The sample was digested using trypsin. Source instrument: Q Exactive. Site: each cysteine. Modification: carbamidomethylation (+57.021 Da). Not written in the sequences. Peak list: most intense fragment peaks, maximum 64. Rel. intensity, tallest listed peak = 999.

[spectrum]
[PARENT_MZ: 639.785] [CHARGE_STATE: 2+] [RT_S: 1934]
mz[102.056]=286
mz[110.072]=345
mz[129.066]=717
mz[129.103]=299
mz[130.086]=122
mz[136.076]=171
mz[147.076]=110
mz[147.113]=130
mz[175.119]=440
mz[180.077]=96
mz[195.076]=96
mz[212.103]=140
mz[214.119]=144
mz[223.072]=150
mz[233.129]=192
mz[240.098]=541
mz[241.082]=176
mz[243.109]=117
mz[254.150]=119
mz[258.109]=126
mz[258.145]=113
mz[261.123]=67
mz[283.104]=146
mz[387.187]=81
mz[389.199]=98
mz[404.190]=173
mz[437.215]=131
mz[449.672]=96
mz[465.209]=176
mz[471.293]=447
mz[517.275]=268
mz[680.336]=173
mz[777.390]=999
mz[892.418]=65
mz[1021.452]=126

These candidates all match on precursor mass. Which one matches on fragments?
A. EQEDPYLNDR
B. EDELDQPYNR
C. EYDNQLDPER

Best fit: A
Matched b and y fragment ions: 9 for A, 1 for B and 1 for C.

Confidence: 99%
Peak identities:
ion	m/z
y1	175.119
y3	404.190
y4	517.275
y5	680.336
y6	777.390
y6 2+	389.199
y7	892.418
y8	1021.452
b2	258.109
b2-H2O	240.098
b2-NH3	241.082
a1	102.056
int PY-CO	233.129
int PY	261.123
imm. Y	136.076